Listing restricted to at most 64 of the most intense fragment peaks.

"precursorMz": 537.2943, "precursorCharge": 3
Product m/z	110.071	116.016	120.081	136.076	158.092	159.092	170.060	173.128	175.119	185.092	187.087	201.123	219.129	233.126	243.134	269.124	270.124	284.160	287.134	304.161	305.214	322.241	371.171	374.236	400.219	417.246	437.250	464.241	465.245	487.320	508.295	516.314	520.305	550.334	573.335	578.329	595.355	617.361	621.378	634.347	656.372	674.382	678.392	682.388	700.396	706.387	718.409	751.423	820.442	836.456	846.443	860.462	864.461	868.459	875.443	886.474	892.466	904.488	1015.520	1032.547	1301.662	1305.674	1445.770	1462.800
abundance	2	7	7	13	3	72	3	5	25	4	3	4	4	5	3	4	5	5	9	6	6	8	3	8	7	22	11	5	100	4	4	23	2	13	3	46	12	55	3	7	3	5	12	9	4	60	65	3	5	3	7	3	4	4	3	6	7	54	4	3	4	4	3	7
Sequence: (+304.21)-C(+57.02)LQWTTVIER
Estimated confidence: 99%
PTMs: a TMTpro tag on the N-terminus and carbamidomethylation on C1; Elemental formula: C65[13C]7H117N17[15N]2O20S; Theoretical neutral mass: 1608.8619 Da; Precursor mass error: -0.5 ppm; Explained intensity: 77%; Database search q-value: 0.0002; Measured neutral mass: 1608.861 Da
Identified fragments: y1 = 175.119, y2 = 304.161, y3 = 417.246, y4 = 516.314, y5 = 617.361, y6 = 718.409, y7 = 904.488, y8 = 1032.547, b1 = 465.245, b2 = 578.329, b3 = 706.387, b4 = 892.466, y1-17 = 158.092, y2-17 = 287.134, y3-17 = 400.219, y6-18 = 700.396, y7-18 = 886.474, y8-17 = 1015.520, b4-17 = 875.443, a1 = 437.250, a2 = 550.334, a3 = 678.392, internal TV-28 = 173.128, internal TV = 201.123, internal IE = 243.134, imm. W = 159.092, whole tag = 305.214

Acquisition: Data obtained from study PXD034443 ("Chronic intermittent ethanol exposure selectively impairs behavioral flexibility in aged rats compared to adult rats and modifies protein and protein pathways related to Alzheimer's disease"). Origin (species): Rattus norvegicus. The sample: material: hippocampus; time: aged (70 weeks old at start); tmt mix: ethanol gavage and water gavage rats; fraction: 8. Protease used: trypsin. Instrument for these spectra: Q Exactive HF.